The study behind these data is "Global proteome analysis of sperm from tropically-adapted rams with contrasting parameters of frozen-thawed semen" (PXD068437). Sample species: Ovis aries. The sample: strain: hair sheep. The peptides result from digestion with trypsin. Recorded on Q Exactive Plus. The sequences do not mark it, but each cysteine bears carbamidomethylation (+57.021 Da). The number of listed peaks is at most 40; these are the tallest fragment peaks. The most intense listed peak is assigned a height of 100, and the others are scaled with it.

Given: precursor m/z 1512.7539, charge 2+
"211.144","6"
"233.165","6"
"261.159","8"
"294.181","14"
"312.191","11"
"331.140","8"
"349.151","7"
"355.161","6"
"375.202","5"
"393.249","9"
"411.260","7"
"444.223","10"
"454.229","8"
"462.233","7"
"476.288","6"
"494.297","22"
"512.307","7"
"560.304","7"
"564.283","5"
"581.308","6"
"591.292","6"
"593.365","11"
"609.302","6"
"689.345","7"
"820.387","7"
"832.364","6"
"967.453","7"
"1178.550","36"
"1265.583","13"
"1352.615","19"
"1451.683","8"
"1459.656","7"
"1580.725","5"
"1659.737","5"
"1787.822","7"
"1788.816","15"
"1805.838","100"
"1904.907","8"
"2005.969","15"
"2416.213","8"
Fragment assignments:
211.144 PI internal
233.165 a2
261.159 b2
294.181 PIT-H2O internal
312.191 PIT internal
331.140 FNS-H2O internal
349.151 FNS internal
355.161 PQE internal
375.202 b3
411.260 PITV internal
444.223 b4-H2O
454.229 VPQE internal
462.233 b4
512.307 PITVT internal
560.304 y5
581.308 a5
591.292 b5-H2O
609.302 b5
689.345 y6
820.387 y7
967.453 y8
1178.550 y10
1265.583 y11
1352.615 y12
1451.683 y13
1580.725 y14
1787.822 y16-H2O
1788.816 y16-NH3
1805.838 y16
1904.907 y17
2005.969 y18
2416.213 y22
Peptide: LFNSFPITVTVPQEVSSPNFMENVAEK
Assignment confidence: 0.99
Lower-ranked matches: none
PTMs: none
Calculated monoisotopic mass: 3023.4950 Da
Precursor error: -0.6 ppm
Backbone bonds with an ion: 16 of 26
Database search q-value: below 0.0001